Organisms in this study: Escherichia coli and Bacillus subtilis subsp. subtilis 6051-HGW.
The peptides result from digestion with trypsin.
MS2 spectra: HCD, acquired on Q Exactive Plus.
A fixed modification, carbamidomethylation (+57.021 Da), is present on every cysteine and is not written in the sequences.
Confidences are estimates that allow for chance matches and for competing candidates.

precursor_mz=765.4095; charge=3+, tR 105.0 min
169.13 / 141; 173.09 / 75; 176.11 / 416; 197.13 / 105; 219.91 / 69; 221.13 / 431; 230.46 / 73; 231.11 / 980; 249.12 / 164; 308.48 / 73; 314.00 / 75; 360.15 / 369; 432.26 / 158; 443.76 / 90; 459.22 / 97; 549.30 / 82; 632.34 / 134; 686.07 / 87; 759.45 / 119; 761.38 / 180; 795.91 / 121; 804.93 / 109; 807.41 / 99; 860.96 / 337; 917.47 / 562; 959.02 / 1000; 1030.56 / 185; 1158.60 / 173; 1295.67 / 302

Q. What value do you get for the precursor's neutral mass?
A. 2293.207 Da [(m/z − 1.00728) × 3].

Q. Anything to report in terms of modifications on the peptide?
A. No, none to report.

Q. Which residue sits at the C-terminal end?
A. Arginine, R.

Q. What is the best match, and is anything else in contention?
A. FTEPVIQALHQLGVEAELSGR
Est. probability: 0.99

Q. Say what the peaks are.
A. int PV-CO at 169.13, int PV at 197.13, a2 at 221.13, b2-H2O at 231.11, b2 at 249.12, b3-H2O at 360.15, y4 at 432.26, y6 at 632.34, y7 at 761.38, y15-NH3++ at 795.91, y16++ at 860.96, y9 at 917.47, y18++ at 959.02, y10 at 1030.56, y11 at 1158.60, y12 at 1295.67

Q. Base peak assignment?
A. The annotation at m/z 959.02 is y18++, which stands for the last 18 residues (PVIQALHQLGVEAELSGR), charge 2+.

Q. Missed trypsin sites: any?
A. No.

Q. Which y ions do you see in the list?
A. y4, y6, y7, y9, y10, y11, y12, y16 and y18.